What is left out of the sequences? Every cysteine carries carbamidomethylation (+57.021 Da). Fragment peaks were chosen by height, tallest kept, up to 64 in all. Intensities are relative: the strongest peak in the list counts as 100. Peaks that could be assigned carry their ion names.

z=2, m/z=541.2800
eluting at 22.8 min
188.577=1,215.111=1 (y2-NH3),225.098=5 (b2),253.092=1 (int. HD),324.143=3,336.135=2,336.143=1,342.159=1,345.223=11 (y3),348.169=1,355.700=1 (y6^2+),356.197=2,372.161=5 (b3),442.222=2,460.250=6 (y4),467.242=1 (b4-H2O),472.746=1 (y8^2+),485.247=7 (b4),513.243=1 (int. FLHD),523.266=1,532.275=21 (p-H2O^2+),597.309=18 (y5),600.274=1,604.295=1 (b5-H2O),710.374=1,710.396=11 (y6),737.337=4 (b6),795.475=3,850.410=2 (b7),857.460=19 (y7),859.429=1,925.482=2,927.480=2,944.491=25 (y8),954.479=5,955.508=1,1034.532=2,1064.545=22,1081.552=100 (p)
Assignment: HSFLHDIGR
Match confidence: 99%
Also possible: none found
Calculated mass: 1080.5465 Da
Mass error: -1.0 ppm
Matched intensity: 81%
Cleavages seen: 7 of 8
Species: Caulobacter vibrioides
Neutral mass: 1080.545 Da
Termini: one end was not made by the enzyme

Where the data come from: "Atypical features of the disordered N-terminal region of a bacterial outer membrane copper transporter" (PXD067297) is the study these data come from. Sample organism: Caulobacter vibrioides NA1000. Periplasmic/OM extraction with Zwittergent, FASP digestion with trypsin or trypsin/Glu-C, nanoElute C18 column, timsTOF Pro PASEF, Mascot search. Experimental condition: strain: NA1000; medium: PYE. Digestion was done with trypsin. The experiment used timsTOF Pro as its mass spectrometer.